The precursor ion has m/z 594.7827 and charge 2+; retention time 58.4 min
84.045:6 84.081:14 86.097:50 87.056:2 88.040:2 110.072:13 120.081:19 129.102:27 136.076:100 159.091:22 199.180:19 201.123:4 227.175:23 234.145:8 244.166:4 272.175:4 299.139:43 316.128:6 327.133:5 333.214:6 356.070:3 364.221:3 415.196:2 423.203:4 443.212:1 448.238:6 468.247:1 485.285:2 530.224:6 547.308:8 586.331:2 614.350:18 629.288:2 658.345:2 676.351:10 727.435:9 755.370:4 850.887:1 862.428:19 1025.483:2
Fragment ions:
234.145  y2
333.214  y3
448.238  y4
547.308  y5
676.351  y6
862.428  y7
1025.483  y8
327.133  b2
129.102  y1-H2O
658.345  y6-H2O
423.203  y7-NH3^2
299.139  a2
316.128  int. WE
415.196  int. WEV
443.212  int. EVDV
530.224  int. WEVD
84.045  imm(E-H2O)
84.081  imm(K-NH3)
88.040  imm(D)
136.076  imm(Y)
159.091  imm(W)
Call: YYWEVDVSK
Est. probability: 0.99
Modifications: none
Molecular formula: C57H77N11O17
Theoretical neutral mass: 1187.5499 Da
Mass error: +0.8 ppm
Share of listed intensity explained: 62%
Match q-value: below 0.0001
Protein: Tripartite motif-containing protein 6 (Trim6, Q8BGE7)
Protein positions: 355-363

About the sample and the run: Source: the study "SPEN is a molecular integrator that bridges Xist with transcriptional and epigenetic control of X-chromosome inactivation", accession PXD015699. This one is from Mus musculus. Conditions of this sample: material: nuclear extract; extract: GFP-trap immunoprecipitate. For digestion, trypsin was used. Spectra from Q Exactive HF-X, fragmentation method HCD.